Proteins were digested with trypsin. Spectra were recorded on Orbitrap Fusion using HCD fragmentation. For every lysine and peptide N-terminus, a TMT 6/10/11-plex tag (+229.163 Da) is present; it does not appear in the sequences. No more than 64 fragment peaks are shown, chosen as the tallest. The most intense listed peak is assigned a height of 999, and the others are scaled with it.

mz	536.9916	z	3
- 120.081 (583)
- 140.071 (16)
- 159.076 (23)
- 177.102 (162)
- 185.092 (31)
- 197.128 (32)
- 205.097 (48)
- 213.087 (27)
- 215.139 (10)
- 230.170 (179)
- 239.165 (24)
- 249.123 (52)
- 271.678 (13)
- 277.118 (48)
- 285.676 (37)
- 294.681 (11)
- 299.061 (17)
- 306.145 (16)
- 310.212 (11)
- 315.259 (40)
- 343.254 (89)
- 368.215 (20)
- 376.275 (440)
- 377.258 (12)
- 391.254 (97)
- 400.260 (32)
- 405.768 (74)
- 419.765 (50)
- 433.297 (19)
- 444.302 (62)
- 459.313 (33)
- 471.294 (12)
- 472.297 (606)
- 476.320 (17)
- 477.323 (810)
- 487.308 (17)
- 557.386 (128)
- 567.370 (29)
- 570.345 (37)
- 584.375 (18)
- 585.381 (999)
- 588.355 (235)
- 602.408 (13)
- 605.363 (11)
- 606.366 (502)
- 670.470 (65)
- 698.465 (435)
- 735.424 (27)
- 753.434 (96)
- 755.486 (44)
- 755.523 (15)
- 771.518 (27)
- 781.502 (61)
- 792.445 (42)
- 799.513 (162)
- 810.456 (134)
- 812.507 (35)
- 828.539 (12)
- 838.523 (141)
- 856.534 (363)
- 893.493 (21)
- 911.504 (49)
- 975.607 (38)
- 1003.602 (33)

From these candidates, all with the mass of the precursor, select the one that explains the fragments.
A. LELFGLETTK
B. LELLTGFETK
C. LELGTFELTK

Option B, LELLTGFETK. Count of matched b and y ions: 6 for A, 14 for B and 6 for C.

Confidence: confident, 99%
Explained peaks: 120.08: Imm-F; 159.08: int TG; 177.10: int GF-CO; 197.13: int LT-H2O; 205.10: int GF; 215.14: int LT; 230.17: intact tag; 239.17: y2(2+); 249.12: int FE-CO; 277.12: int FE; 294.68: y3-H2O(2+); 306.15: int TGF; 315.26: a1; 343.25: b1; 368.22: y4-H2O(2+); 376.28: y1; 444.30: a2; 459.31: y2-H2O; 472.30: b2; 477.32: y2; 557.39: a3; 567.37: b3-H2O; 585.38: b3; 588.36: y3-H2O; 606.37: y3; 670.47: a4; 698.47: b4; 735.42: y4-H2O; 753.43: y4; 771.52: a5; 781.50: b5-H2O; 792.45: y5-H2O; 799.51: b5; 810.46: y5; 828.54: a6; 838.52: b6-H2O; 856.53: b6; 893.49: y6-H2O; 911.50: y6; 975.61: a7; 1003.60: b7